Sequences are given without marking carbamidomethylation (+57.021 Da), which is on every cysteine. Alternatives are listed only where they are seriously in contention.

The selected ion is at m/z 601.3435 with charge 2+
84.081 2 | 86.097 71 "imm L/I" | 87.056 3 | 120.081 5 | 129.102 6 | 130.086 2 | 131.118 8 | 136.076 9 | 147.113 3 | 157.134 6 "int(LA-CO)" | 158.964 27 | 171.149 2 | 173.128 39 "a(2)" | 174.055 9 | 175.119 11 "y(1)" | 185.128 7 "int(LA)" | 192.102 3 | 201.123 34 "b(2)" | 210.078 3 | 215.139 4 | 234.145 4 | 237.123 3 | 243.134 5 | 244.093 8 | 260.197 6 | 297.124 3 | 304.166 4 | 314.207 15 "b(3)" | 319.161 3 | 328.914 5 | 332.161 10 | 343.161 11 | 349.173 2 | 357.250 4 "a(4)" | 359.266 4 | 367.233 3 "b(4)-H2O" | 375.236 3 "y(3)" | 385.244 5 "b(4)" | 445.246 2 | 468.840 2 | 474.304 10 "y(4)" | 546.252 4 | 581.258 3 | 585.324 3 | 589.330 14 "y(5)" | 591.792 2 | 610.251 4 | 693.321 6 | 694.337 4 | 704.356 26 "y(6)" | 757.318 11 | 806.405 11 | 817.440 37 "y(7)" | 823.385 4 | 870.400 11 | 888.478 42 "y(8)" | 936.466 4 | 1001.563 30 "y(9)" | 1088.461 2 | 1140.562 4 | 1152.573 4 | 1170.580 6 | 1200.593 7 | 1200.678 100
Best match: SILALDDVSIR (99%)
Modified residues: none
Formula: C52H92N14O18
Theoretical neutral mass: 1200.6714 Da
Mass error: +0.9 ppm
Matched intensity: 50%
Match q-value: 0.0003
Protein: ATPase component (HGP, A0A2K5AS36)
Observed mass: 1200.672 Da
Order not fixed by the main ion series: S1-I2, S9-I10

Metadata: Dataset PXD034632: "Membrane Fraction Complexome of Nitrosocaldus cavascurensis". In terms of species, the sample is from Candidatus Nitrosocaldus cavascurensis. Recorded for this sample: material: cell membrane fraction; medium: freshwater medium with 1 mM ammonium chloride and 1 mM pyruvate; setting: bioreactor batch culture at 68 °C, pH 7.0; extract: n-dodecyl-beta-D-maltoside solubilized membrane proteins, blue-native PAGE gel bands. Proteolytic enzyme: trypsin. Spectrometer: Q Exactive HF. Charge deconvolution was applied to those fragments whose charge was readable.